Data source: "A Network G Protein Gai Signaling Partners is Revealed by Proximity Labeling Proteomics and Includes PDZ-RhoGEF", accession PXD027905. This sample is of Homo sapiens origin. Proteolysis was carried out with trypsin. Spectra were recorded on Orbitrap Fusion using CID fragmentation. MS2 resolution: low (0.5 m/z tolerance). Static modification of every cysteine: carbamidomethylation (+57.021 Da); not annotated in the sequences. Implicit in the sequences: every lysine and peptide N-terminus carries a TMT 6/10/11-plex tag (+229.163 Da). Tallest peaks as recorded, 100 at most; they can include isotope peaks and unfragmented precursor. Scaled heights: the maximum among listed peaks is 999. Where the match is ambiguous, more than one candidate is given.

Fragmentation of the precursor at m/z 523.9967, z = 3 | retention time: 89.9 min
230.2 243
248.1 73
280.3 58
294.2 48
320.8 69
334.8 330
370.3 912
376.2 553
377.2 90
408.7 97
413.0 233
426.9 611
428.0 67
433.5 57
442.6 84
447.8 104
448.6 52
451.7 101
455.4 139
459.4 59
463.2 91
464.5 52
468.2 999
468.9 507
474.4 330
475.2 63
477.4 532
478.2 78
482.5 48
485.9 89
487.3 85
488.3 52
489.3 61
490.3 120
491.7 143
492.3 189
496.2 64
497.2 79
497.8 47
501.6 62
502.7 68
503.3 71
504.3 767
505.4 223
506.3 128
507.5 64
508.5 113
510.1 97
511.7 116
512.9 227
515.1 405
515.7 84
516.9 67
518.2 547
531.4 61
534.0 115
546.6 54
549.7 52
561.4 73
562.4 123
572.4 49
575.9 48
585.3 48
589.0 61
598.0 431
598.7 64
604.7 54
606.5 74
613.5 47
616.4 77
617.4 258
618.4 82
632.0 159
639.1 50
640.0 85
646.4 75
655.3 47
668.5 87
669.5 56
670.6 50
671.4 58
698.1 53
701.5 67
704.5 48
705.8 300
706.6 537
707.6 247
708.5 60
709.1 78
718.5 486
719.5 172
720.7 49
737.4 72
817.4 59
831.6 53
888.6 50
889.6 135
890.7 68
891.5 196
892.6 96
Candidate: LTSHAITLQK
Assignment confidence: confident, 99%
PTMs: only the fixed ones; Chemical formula: C65[13C]8H126N16[15N]2O19; Calculated monoisotopic mass: 1568.9656 Da; Intensity explained: 41%; Bonds covered: 7 of 9; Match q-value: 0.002; Precursor neutral mass: 1568.968 Da
Peak identities: 370.3 b5++, 504.3 y2, 426.9 b6++, 376.2 y1, 518.2 precursor-H2O+++, 477.4 b7++, 718.5 y4, 598.0 b9++, 334.8 b4++, 617.4 y3, 505.4 y2 iso1, 719.5 y4 iso1, 534.0 b8++, 451.7 y6++, 377.2 y1 iso1, 668.5 b4, 487.3 y2-NH3, 618.4 y3 iso1, 503.3 a3, 531.4 b3, 831.6 y5